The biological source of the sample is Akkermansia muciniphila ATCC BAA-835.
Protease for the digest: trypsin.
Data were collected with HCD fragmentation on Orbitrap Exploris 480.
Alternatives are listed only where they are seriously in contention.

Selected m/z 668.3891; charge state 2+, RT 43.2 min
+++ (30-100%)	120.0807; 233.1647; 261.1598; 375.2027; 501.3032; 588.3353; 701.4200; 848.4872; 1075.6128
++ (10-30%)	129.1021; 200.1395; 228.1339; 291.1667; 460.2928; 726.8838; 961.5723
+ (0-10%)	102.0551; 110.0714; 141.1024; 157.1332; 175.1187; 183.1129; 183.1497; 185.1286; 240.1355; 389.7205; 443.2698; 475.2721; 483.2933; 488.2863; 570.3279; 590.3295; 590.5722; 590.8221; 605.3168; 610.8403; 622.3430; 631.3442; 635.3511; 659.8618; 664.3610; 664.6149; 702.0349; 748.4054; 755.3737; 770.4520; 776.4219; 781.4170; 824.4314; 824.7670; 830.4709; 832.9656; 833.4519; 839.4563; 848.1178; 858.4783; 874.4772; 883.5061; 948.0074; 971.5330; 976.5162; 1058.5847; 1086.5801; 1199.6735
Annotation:
291.17 y3 +GSK
501.30 y5 +PI
588.34 y6 +S
701.42 y7 +I
848.49 y8 +F
961.57 y9 +I
1075.61 y10 +N
261.16 b2 +FL
375.20 b3 +N
488.29 b4 +I
635.35 b5 +F
129.10 y1-H2O
483.29 y5-H2O
570.33 y6-H2O
830.47 y8-H2O
1058.58 y10-NH3
233.16 a2
460.29 a4
200.14 int LN-CO
228.13 int LN
120.08 imm F
Ranked matches:
1. FLNIFISPIGSK (99%)
Mass error: +2.9 ppm | Explained intensity: 76% | Taxon: Akkermansia muciniphila | Measured neutral mass: 1334.764 Da | Order taken from the database: F1-L2, P8-I9, G10-K12